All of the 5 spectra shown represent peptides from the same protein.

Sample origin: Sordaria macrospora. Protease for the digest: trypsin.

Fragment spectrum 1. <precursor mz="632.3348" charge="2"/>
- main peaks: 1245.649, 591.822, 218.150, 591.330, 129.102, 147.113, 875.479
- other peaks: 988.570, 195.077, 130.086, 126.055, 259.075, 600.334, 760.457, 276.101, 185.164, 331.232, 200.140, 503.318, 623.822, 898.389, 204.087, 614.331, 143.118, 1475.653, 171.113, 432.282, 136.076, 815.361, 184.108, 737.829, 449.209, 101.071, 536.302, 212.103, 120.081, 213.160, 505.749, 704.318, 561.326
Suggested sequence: QM(ox)IDKEATIAK, 99%
Ions assigned: y2 = 218.150, y1-H2O = 129.102, y1 = 147.113, y8 = 875.479, y9 = 988.570, y1-NH3 = 130.086, b2-NH3 = 259.075, precursor-CH4SO++ = 600.334, y7 = 760.457, b2 = 276.101, y3 = 331.232, y2-H2O = 200.140, y5 = 503.318, precursor-NH3++ = 623.822, y4 = 432.282, b7-NH3 = 815.361, a1 = 101.071, b2-CH4SO = 212.103

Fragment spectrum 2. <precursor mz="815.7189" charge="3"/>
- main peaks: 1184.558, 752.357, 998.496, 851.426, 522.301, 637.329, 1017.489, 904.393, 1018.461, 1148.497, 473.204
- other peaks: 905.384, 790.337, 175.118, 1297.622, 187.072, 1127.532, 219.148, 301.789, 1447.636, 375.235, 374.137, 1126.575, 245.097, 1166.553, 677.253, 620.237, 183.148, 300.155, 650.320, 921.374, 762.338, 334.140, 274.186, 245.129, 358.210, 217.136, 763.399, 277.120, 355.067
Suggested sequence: AGVPM(ox)EVM(ox)GLMLGEFVDDFTVR, 98%
Ions assigned: y10 = 1184.558, y6 = 752.357, y8 = 998.496, y7 = 851.426, y4 = 522.301, y5 = 637.329, b10 = 1017.489, b9 = 904.393, b11 = 1148.497, internal VPM(ox)E = 473.204, y1 = 175.118, y11 = 1297.622, internal GE = 187.072, y9 = 1127.532, b14 = 1447.636, y3 = 375.235, internal PM(ox)E = 374.137, internal PM(ox) = 245.097, y10-H2O = 1166.553, internal PM(ox)EVM(ox) = 620.237, internal LGE = 300.155, internal GEF = 334.140, y2 = 274.186, internal LM = 245.129, y3-NH3 = 358.210, internal LM-CO = 217.136, internal EF = 277.120

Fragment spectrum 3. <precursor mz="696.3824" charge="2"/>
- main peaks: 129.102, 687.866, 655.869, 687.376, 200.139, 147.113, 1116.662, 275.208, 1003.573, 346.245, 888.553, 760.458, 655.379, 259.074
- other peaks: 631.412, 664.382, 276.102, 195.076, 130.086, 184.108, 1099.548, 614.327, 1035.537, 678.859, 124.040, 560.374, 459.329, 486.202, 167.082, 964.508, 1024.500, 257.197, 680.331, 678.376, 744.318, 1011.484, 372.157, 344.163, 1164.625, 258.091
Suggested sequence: QM(ox)IDKEATIAKK, 99%
Ions assigned: y1-H2O = 129.102, precursor-NH3++ = 687.866, precursor-H2O++ = 687.376, internal AK = 200.139, y1 = 147.113, y10 = 1116.662, y2 = 275.208, y9 = 1003.573, y3 = 346.245, y8 = 888.553, y7 = 760.458, b2-NH3 = 259.074, y6 = 631.412, precursor-CH4SO++ = 664.382, b2 = 276.102, y1-NH3 = 130.086, b10-H2O = 1099.548, b11-H2O++ = 614.327, y5 = 560.374, y4 = 459.329, b4-H2O = 486.202, y2-H2O = 257.197, b6-NH3 = 744.318, b3-NH3 = 372.157, b2-H2O = 258.091

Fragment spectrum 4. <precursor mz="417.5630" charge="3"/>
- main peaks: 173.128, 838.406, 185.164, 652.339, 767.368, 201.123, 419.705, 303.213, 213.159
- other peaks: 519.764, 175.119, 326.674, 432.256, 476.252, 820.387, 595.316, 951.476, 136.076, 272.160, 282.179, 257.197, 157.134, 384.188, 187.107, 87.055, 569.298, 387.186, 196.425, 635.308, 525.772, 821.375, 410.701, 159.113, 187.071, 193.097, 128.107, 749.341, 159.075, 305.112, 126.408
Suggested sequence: LVSLADGYEKR, 99%
Ions assigned: internal SL-CO = 173.128, y7 = 838.406, a2 = 185.164, y5 = 652.339, y6 = 767.368, internal SL = 201.123, y7++ = 419.705, y2 = 303.213, b2 = 213.159, y9++ = 519.764, y1 = 175.119, y5++ = 326.674, y3 = 432.256, y8++ = 476.252, y7-H2O = 820.387, y4 = 595.316, immonium Y = 136.076, internal SLA = 272.160, b3-H2O = 282.179, y6++ = 384.188, internal VS = 187.107, y10++ = 569.298, internal SLAD = 387.186, y5-NH3 = 635.308, y7-NH3 = 821.375, y7-H2O++ = 410.701, internal VS-CO = 159.113, internal AD = 187.071, internal AD-CO = 159.075

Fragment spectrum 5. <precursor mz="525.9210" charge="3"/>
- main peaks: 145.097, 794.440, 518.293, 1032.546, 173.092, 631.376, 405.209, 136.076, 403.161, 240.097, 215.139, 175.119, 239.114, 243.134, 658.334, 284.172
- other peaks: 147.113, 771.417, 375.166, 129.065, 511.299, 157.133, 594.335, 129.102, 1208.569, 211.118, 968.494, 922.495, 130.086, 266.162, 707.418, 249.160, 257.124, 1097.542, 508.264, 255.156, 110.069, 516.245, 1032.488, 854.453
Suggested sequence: TALEENM(ox)LM(ox)NLHK, 99%
Ions assigned: a2 = 145.097, b2 = 173.092, y5 = 658.334, y2 = 284.172, y1 = 147.113, y6 = 771.417, y4 = 511.299, y5-CH4SO = 594.335, y1-H2O = 129.102, y8-CH4SO = 968.494, y1-NH3 = 130.086, y2-H2O = 266.162, y6-CH4SO = 707.418, y9-CH4SO = 1097.542, y8 = 1032.488, y7-CH4SO = 854.453

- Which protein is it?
  MPN domain-containing protein (SMACR_01502, A0A8S8ZL55).

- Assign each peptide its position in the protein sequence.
  AGVPMEVMGLMLGEFVDDFTVR (48-69), TALEENMLMNLHK (211-223), LVSLADGYEKR (249-259), QMIDKEATIAK (303-313), QMIDKEATIAKK (303-314).

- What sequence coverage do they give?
  58 of 336 residues, which is 17%.